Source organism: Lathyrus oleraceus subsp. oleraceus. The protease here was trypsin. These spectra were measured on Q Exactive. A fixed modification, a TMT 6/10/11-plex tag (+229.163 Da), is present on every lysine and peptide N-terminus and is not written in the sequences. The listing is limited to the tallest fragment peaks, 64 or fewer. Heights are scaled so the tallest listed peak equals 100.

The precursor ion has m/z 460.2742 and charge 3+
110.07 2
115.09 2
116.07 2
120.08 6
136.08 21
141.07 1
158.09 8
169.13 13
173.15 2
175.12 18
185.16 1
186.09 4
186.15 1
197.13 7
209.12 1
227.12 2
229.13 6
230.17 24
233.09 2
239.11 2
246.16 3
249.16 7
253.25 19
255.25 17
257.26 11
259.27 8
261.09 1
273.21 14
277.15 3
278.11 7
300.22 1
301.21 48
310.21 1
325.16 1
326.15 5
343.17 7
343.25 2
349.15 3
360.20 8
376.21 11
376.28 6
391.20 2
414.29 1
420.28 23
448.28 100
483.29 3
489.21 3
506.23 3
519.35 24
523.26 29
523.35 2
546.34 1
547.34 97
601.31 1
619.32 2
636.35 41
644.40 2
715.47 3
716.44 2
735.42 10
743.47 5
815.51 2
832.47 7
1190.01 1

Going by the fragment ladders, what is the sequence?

The precursor at m/z 460.2742 with charge 3+ has a neutral mass of 1377.801 Da.

y series from the C-terminal end, starting value H2O + H+ (19.018):
y1 175.12: +156.10 = R
y2 246.16: +71.04 = A
y3 360.20: +114.04 = N
y4 523.26: +163.06 = Y
y5 636.35: +113.09 = L/I
y6 735.42: +99.07 = V
y7 832.47: +97.05 = P
From the last y ion up to MH+: 546.34 = a gap, not read here

b ions, from the N-terminus, starting at a proton (1.007):
b1 301.21: +300.20 = A with the terminal +229.16
b2 448.28: +147.07 = F
b3 547.34: +99.06 = V
b4 644.40: +97.06 = P
b5 743.47: +99.07 = V

Peptide match AFVPVLYNAR; calc. mass 1377.797 Da. Caveat: nothing in these steps tells L from I.

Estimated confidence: confident
Matched peaks:
m/z 120.08: imm(F)
m/z 136.08: imm(Y)
m/z 158.09: y1-NH3+
m/z 169.13: int VP-CO
m/z 175.12: y1+
m/z 186.09: int NA
m/z 197.13: int VP
m/z 229.13: y2-NH3+
m/z 230.17: cleaved tag
m/z 246.16: y2+
m/z 249.16: int LY-CO
m/z 273.21: a1+
m/z 277.15: int LY
m/z 278.11: int YN
m/z 301.21: b1+
m/z 310.21: int PVL
m/z 343.17: y3-NH3+
m/z 349.15: int YNA
m/z 360.20: y3+
m/z 391.20: int LYN
m/z 420.28: a2+
m/z 448.28: b2+
m/z 506.23: y4-NH3+
m/z 519.35: a3+
m/z 523.26: y4+
m/z 547.34: b3+
m/z 619.32: y5-NH3+
m/z 636.35: y5+
m/z 644.40: b4+
m/z 715.47: a5+
m/z 735.42: y6+
m/z 743.47: b5+
m/z 832.47: y7+